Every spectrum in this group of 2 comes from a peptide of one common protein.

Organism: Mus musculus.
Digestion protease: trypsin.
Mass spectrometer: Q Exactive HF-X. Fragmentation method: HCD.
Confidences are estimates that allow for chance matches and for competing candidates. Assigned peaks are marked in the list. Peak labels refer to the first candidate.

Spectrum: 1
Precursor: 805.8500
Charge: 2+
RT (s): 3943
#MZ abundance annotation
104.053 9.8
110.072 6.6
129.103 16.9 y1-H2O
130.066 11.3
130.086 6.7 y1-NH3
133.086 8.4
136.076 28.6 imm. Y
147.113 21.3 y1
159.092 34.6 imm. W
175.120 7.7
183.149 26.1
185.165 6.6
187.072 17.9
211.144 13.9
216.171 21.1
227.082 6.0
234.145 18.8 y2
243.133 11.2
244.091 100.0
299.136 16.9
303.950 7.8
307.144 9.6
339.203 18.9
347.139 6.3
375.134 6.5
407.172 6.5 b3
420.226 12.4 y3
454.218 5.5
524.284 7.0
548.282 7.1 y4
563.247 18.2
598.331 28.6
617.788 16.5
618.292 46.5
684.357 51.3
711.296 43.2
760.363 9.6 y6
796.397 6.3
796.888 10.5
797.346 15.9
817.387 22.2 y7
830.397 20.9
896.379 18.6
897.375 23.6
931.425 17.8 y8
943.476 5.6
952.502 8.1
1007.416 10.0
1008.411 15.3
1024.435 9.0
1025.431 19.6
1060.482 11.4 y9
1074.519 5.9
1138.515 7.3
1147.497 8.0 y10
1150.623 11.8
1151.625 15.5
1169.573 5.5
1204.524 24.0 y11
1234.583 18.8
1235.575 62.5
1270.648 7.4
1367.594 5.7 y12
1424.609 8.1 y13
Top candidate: WGYGSENGPDQWSK, probability 99%

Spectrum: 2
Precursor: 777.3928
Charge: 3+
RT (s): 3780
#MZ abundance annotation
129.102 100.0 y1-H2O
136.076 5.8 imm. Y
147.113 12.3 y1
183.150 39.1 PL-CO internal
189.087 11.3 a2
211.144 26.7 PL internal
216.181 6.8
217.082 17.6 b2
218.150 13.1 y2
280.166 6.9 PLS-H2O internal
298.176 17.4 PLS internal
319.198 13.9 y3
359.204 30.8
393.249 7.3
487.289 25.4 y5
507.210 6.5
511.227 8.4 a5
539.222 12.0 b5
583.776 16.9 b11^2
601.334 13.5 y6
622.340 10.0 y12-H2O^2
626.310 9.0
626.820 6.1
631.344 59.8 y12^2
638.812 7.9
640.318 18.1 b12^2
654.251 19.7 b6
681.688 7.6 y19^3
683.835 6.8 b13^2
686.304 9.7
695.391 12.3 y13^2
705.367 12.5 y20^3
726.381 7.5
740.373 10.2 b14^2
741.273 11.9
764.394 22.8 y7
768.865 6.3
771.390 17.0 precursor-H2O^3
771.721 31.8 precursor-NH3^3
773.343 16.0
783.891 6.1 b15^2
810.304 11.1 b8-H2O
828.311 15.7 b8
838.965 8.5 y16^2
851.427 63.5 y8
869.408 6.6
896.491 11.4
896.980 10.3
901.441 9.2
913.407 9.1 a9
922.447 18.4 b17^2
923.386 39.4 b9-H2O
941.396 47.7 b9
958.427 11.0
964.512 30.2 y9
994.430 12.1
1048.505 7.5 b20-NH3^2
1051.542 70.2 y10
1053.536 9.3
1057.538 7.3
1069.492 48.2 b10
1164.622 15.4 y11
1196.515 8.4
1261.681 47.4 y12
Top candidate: SEANHDSSLKPLSISYNPATAK, probability 99%

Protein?
Carbonic anhydrase 1 (Ca1, P13634).

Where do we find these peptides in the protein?
WGYGSENGPDQWSK (6-19), SEANHDSSLKPLSISYNPATAK (37-58).

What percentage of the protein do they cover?
14% coverage, from 36 of 261 residues.